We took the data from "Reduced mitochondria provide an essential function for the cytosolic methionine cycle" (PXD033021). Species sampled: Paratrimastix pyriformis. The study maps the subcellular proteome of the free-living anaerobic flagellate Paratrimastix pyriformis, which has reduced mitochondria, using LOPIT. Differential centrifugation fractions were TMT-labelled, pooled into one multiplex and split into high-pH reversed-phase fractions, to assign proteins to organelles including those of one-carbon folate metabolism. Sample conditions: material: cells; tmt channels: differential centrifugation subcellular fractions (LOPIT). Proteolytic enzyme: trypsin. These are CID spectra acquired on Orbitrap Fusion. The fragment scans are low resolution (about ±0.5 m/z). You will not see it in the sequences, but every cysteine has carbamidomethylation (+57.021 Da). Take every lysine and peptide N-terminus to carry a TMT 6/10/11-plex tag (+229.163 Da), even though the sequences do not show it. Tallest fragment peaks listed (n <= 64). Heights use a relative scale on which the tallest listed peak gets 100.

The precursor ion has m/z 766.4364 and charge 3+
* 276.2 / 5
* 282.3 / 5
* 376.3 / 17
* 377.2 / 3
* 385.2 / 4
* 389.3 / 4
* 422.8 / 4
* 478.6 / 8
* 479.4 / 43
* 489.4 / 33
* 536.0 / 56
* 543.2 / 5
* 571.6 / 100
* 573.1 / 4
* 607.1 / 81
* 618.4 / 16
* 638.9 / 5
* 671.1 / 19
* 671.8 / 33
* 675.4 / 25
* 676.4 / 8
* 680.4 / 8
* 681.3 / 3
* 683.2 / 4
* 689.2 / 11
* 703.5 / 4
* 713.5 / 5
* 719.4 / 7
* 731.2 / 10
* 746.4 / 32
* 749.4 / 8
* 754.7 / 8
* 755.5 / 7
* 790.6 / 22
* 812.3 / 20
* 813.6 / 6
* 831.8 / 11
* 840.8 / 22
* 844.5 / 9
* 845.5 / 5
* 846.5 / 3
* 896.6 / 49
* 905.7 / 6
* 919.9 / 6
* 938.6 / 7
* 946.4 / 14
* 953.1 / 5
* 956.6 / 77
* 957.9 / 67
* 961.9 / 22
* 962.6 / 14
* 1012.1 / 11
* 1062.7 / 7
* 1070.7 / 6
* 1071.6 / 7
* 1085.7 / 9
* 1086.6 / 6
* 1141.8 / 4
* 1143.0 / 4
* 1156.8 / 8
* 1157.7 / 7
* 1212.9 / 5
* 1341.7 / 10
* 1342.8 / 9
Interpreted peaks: 571.6: b(9)^2; 607.1: b(10)^2; 956.6: y(10); 536.0: b(8)^2; 671.8: b(11)^2; 746.4: y(8); 675.4: y(7); 840.8: b(15)^2; 812.3: b(14)^2; 671.1: y(14)^2; 618.4: y(6); 1012.1: b(19)^2; 1341.7: b(11); 844.5: b(6); 1342.8: b(11)+i; 1085.7: y(11); 676.4: y(7)+i; 1156.8: y(12); 938.6: y(10)-H2O; 1086.6: y(11)+i; 1070.7: b(8); 845.5: b(6)+i; 713.5: b(5)-H2O; 276.2: y(2); 1141.8: b(9); 1143.0: b(9)+i; 389.3: y(3)
Matches:
* DSEAVLILAAEPLAGGTALTR	confident
Theoretical neutral mass: 2296.2841 Da
Error: +1.4 ppm
Cleavages seen: 11 of 20
Protein match: Ubiquitin-conjugating enzyme (PAPYR_3778, A0ABQ8ULJ2)
Residues: 1088-1108
Organism: Paratrimastix pyriformis
Residues the ladder does not order: D1-L6, P12-L13, G16-A18, T20-R21